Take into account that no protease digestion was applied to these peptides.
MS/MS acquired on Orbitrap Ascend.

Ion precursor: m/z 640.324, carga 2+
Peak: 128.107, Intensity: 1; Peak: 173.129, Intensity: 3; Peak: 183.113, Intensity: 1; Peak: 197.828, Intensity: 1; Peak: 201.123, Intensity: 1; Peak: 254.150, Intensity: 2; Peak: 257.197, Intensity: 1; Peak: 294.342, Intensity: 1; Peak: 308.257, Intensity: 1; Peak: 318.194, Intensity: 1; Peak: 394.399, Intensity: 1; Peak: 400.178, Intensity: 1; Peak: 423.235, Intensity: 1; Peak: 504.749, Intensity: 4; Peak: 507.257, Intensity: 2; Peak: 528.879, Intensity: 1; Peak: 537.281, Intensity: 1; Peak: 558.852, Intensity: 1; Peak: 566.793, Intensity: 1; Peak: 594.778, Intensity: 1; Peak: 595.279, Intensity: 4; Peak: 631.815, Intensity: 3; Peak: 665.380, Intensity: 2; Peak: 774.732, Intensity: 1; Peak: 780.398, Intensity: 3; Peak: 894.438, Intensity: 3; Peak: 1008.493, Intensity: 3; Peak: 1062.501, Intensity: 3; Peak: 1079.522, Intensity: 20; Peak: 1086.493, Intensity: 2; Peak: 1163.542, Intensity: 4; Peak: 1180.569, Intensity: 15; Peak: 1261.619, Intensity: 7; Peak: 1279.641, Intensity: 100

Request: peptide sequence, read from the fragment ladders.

The 2+ precursor at m/z 640.324 corresponds to a neutral mass of 1278.633 Da.

Here is the y series, read from the C-terminus and starting from water plus a proton (19.018):
y? 423.235: +404.217 = unidentified residues
y? 537.281: +114.046 = N
y? 665.380: +128.099 = K
y? 780.398: +115.018 = D
y? 894.438: +114.040 = N
y? 1008.493: +114.055 = N
y? 1079.522: +71.029 = A
y? 1180.569: +101.047 = T
Remainder from the last y ion to MH+: 99.07 = V

Reading, N- to C-terminus: VTANNDKN[404.217] (unresolved stretches are given as masses).

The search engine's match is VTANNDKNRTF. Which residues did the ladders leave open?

404.217: RTF, 404.217 by calculation
The peptide's calculated mass is 1278.632 Da.

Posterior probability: 99%
Marked peaks: 173.129 = a2, 183.113 = b2-H2O, 201.123 = b2, 254.150 = b3-H2O, 423.235 = y3, 504.749 = y8^2+, 507.257 = b9^2+, 537.281 = y4, 631.815 = parent-NH3^2+, 665.380 = y5, 780.398 = y6, 894.438 = y7, 1008.493 = y8, 1062.501 = y9-NH3, 1079.522 = y9, 1163.542 = y10-NH3, 1180.569 = y10, 1279.641 = parent